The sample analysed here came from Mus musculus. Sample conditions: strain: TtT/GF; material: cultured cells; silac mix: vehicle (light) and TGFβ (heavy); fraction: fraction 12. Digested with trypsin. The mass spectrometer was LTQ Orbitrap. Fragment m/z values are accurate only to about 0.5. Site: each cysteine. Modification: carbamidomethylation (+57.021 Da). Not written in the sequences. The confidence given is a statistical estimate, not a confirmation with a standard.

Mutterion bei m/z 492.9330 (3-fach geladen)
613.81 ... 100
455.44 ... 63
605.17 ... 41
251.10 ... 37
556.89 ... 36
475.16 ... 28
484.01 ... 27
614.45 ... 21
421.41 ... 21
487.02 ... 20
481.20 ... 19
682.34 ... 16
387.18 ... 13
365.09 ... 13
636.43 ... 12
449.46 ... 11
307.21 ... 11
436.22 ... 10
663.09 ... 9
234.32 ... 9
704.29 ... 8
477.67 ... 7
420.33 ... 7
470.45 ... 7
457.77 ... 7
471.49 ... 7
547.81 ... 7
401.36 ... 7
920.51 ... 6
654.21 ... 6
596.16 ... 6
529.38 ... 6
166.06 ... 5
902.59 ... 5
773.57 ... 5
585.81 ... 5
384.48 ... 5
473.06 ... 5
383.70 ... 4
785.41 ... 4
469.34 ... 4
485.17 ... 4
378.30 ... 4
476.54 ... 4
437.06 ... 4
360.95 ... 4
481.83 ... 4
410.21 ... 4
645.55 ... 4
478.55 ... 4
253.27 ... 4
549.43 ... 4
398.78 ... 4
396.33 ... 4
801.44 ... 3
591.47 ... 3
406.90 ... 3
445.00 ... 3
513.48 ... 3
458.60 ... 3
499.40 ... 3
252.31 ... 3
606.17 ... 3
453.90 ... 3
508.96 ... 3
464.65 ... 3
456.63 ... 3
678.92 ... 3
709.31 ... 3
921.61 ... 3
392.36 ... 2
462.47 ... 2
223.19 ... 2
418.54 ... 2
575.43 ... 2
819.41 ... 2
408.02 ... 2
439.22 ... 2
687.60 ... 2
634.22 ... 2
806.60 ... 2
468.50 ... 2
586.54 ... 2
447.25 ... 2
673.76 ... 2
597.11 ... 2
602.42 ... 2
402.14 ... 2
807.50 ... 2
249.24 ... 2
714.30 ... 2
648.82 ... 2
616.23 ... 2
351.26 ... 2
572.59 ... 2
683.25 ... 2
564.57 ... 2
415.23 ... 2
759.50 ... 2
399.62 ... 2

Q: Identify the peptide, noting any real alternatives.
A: IHNPLEHSELPGK(+6.02)
Estimated probability: 99%
Not ruled out: none

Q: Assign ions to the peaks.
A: 613.81 [y11++] | 455.44 [y12+++] | 251.10 [b2] | 556.89 [y10++] | 421.41 [b7++] | 487.02 [prec-H2O+++] | 682.34 [y12++] | 387.18 [y7++] | 365.09 [b3] | 636.43 [y6] | 307.21 [y3] | 663.09 [b12++] | 704.29 [b6] | 420.33 [y4] | 902.59 [y8] | 549.43 [y5] | 575.43 [b5]

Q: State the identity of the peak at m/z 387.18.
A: The signal at m/z 387.18 corresponds to y7++, namely the last 7 residues (HSELPGK), charge 2+.

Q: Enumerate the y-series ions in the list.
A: y3, y4, y5, y6, y7, y8, y10, y11 and y12.